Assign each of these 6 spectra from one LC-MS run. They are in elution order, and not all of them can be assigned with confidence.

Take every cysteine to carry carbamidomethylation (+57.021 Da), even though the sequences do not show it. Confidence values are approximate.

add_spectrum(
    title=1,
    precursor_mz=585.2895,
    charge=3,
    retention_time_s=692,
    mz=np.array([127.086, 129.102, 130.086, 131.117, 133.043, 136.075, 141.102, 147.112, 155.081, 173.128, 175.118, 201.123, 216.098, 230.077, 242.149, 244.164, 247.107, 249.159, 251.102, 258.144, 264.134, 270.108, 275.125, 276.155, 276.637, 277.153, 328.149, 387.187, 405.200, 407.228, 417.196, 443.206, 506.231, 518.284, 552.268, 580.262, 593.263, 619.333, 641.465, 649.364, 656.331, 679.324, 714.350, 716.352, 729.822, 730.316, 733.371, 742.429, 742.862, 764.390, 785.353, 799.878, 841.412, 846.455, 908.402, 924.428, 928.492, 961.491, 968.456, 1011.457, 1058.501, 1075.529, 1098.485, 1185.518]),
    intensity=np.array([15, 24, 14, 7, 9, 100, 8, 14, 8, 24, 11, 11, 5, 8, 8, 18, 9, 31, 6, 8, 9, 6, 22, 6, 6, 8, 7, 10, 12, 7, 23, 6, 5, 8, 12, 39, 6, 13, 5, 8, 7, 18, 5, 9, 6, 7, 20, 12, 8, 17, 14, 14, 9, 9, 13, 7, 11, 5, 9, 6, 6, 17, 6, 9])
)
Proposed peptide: HHAAYVNN(+0.98)LNTIEEK - 90% or HHAAYVN(+0.98)NLNTIEEK - 10%
The fragments leave the site open.
Modified residues: deamidation on N8; Calculated monoisotopic mass: 1752.8431 Da; Neutral mass: 1752.847 Da
What each peak is under the best match: y1 (147.112) | y2 (276.155) | y3 (405.200) | y4 (518.284) | y5 (619.333) | y6 (733.371) | y7 (846.455) | y8 (961.491) | y9 (1075.529) | b2 (275.125) | b4 (417.196) | b5 (580.262) | b6 (679.324) | b8 (908.402) | y1-H2O (129.102) | y1-NH3 (130.086) | y2-H2O (258.144) | y3-H2O (387.187) | y6-NH3 (716.352) | y9-NH3 (1058.501) | b3-H2O (328.149) | a5 (552.268) | NT internal (216.098) | NN(+0.98) internal (230.077) | HAAY internal (443.206) | imm. Y (136.075)

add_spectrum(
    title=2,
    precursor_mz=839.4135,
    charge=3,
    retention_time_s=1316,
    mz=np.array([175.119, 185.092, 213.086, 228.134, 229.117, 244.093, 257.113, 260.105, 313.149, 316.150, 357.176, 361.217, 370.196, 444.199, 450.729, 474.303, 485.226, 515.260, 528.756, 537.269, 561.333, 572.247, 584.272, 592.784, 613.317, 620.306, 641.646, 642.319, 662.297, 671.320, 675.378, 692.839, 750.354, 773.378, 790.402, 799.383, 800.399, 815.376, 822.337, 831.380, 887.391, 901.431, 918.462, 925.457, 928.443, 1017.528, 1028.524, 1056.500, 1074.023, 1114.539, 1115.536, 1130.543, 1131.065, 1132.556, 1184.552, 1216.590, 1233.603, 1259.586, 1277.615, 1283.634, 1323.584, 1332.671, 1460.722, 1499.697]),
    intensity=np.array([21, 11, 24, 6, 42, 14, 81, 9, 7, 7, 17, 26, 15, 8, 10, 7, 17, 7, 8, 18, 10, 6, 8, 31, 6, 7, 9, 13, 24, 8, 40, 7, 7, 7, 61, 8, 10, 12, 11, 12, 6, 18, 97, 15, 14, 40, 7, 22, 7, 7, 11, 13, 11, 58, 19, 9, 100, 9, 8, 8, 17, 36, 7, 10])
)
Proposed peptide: (+26.02)-TEIDKPSQMQVTDVQDNSISVR - 55% or something unlisted - 45%
Neutral mass: 2515.219 Da
What each peak is: y1 (175.119) | y3 (361.217) | y4 (474.303) | y5 (561.333) | y6 (675.378) | y7 (790.402) | y8 (918.462) | y9 (1017.528) | y10 (1132.556) | y11 (1233.603) | y12 (1332.671) | y13 (1460.722) | y19 2+ (1074.023) | b2 (257.113) | b3 (370.196) | b4 (485.226) | b5 (613.317) | b8 (925.457) | b9 (1056.500) | b9 2+ (528.756) | b10 (1184.552) | b10 2+ (592.784) | b11 (1283.634) | b11 2+ (642.319) | b12 2+ (692.839) | b13 (1499.697) | b13 2+ (750.354) | y7-NH3 (773.378) | y8-NH3 (901.431) | y8-H2O 2+ (450.729) | y10-H2O (1114.539) | y10-NH3 (1115.536) | y11-NH3 (1216.590) | b10-NH3 2+ (584.272) | a2 (229.117) | PS internal (185.092) | QV internal (228.134) | QD internal (244.093) | QM internal (260.105) | PSQ internal (313.149) | VTD internal (316.150) | PSQMQ internal (572.247) | PSQMQV internal (671.320)

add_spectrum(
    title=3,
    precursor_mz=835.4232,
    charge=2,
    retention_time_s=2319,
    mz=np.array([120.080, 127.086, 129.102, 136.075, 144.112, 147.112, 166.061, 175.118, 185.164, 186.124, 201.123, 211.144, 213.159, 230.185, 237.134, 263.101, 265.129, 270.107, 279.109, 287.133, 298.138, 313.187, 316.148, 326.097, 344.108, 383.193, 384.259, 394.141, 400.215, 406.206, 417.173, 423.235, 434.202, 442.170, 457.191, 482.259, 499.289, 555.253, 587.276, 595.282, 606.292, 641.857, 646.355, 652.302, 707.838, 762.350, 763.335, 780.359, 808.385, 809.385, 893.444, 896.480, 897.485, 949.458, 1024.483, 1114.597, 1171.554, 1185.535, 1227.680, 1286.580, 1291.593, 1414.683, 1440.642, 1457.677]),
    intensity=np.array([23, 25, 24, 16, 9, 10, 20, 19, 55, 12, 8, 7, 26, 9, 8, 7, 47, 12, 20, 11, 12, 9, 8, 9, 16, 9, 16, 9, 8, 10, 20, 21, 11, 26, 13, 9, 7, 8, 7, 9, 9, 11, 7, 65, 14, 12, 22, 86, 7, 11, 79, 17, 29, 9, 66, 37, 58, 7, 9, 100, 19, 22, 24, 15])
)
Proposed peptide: VIK(+43.01)DFMIQGGDFTR - 85% or something unlisted - 15%
Modified residues: carbamylation on K3; Calculated monoisotopic mass: 1668.8294 Da; Protein's organism: Canis lupus; Neutral mass: 1668.832 Da
What each peak is: y1 (175.118) | y3 (423.235) | y5 (595.282) | y6 (652.302) | y7 (780.359) | y8 (893.444) | y9 (1024.483) | y10 (1171.554) | y11 (1286.580) | y12 (1457.677) | b2 (213.159) | b3 (384.259) | b4 (499.289) | b5 (646.355) | y3-NH3 (406.206) | y7-H2O (762.350) | y7-NH3 (763.335) | y12-NH3 (1440.642) | b4-NH3 (482.259) | a2 (185.164) | DF internal (263.101) | K(+43.01)D internal (287.133) | DFM internal (394.141) | IK(+43.01)D internal (400.215) | K(+43.01)DF internal (434.202) | imm. F (120.080)

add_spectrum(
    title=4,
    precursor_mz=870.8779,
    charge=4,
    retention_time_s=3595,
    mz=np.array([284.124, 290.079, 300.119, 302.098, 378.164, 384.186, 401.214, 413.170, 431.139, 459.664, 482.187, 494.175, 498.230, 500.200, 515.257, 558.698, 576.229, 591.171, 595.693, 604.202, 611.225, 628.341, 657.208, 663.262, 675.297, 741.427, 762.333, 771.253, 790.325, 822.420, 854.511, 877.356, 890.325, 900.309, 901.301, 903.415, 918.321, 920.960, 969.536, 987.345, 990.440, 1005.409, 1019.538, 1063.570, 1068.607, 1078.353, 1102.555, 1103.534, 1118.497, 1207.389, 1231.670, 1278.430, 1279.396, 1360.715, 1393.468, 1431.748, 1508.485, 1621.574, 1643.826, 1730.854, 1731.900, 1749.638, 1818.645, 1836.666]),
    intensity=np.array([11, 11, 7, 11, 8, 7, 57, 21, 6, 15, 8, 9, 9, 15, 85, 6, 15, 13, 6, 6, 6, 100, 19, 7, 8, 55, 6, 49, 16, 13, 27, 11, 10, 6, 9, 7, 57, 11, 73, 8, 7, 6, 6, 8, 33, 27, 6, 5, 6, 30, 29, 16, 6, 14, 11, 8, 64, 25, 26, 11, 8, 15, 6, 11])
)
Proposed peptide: HDDSSDNFCEADDIQSPDAEYVDLLLNPER picked at isotope +1 - 99%
Modified residues: only the fixed ones; Calculated monoisotopic mass: 3478.4743 Da; Neutral mass: 3479.482 Da (M+1 peak)
What each peak is: y3 (401.214) | y4 (515.257) | y5 (628.341) | y6 (741.427) | y7 (854.511) | y8 (969.536) | y9 (1068.607) | y10 (1231.670) | y11 (1360.715) | y12 (1431.748) | y14 (1643.826) | y14 2+ (822.420) | y15 (1730.854) | b6 (657.208) | b7 (771.253) | b8 (918.321) | b8 2+ (459.664) | b9 (1078.353) | b10 (1207.389) | b10 2+ (604.202) | b11 (1278.430) | b12 (1393.468) | b13 (1508.485) | b14 (1621.574) | b15 (1749.638) | b16 (1836.666) | y3-NH3 (384.186) | y4-NH3 (498.230) | y16-H2O 2+ (920.960) | b8-H2O (900.309) | b8-NH3 (901.301) | b10-NH3 2+ (595.693) | b16-H2O (1818.645) | a8 (890.325) | PDA internal (284.124) | CE internal (290.079) | SPD internal (300.119) | ADD internal (302.098) | YVD internal (378.164) | PDAE internal (413.170) | EADD internal (431.139) | PDAEY internal (576.229) | PDAEYV internal (675.297)

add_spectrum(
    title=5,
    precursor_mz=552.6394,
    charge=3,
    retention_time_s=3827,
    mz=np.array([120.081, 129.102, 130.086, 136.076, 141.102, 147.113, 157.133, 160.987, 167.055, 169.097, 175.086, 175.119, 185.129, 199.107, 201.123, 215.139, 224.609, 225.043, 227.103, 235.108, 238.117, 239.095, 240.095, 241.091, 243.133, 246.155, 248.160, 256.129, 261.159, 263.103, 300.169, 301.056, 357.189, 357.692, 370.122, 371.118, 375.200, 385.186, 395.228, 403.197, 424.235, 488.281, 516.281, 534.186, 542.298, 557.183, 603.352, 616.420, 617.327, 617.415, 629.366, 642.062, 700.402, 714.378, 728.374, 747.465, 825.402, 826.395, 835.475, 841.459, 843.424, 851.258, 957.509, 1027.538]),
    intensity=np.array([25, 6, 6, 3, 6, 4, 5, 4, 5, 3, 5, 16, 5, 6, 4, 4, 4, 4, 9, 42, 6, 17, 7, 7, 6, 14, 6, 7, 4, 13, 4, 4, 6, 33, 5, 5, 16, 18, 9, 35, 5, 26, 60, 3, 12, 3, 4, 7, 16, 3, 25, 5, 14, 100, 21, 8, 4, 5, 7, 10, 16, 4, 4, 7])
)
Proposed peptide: (+26.02)-AASFLLALEPELEAR - 90%
Modified residues: an acetaldehyde adduct on the N-terminus; Calculated monoisotopic mass: 1654.8930 Da; Protein's organism: Canis lupus; Neutral mass: 1654.896 Da
What each peak is: y1 (175.119) | y2 (246.155) | y3 (375.200) | y4 (488.281) | y5 (617.327) | y6 (714.378) | y6 2+ (357.692) | y7 (843.424) | y9 (1027.538) | b2 (169.097) | b3 (256.129) | b4 (403.197) | b5 (516.281) | b6 (629.366) | b7 (700.402) | y3-H2O (357.189) | y7-H2O (825.402) | y7-NH3 (826.395) | b3-H2O (238.117) | b4-H2O (385.186) | a2 (141.102) | LA-CO internal (157.133) | LA internal (185.129) | EP-CO internal (199.107) | LE-CO internal (215.139) | EP internal (227.103) | SF internal (235.108) | LE internal (243.133) | FL internal (261.159) | imm. F (120.081)

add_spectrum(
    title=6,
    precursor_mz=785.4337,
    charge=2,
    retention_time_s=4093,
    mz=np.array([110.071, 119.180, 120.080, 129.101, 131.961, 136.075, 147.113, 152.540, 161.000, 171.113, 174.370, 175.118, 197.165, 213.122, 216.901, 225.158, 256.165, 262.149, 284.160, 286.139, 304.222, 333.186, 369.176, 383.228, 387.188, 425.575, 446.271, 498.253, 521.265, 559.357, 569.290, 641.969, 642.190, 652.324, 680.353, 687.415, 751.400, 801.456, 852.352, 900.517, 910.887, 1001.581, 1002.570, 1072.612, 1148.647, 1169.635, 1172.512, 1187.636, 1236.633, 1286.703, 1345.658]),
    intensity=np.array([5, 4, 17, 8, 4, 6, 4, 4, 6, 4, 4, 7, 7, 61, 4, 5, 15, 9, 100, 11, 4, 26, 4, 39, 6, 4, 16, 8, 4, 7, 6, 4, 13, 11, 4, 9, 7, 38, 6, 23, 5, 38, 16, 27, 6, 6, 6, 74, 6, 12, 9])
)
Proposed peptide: (+27.99)-LAAVDATVNQLLASR - 90%
Modified residues: formylation on the N-terminus; Calculated monoisotopic mass: 1568.8522 Da; Neutral mass: 1568.853 Da
What each peak is: y1 (175.118) | y2 (262.149) | y3 (333.186) | y4 (446.271) | y5 (559.357) | y6 (687.415) | y7 (801.456) | y8 (900.517) | y9 (1001.581) | y10 (1072.612) | y11 (1187.636) | y12 (1286.703) | b2 (213.122) | b3 (284.160) | b4 (383.228) | b5 (498.253) | b6 (569.290) | y11-H2O (1169.635) | b7-H2O (652.324) | b8-H2O (751.400) | a3 (256.165) | AV internal (171.113) | AVD internal (286.139) | VDAT internal (387.188)

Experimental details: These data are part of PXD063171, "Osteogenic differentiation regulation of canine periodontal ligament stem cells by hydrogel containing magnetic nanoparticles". The sample is from Canis lupus lupus. Sample details: material: periodontal ligament stem cells. Proteins were proteolysed with trypsin. The experiment used Q Exactive as its mass spectrometer.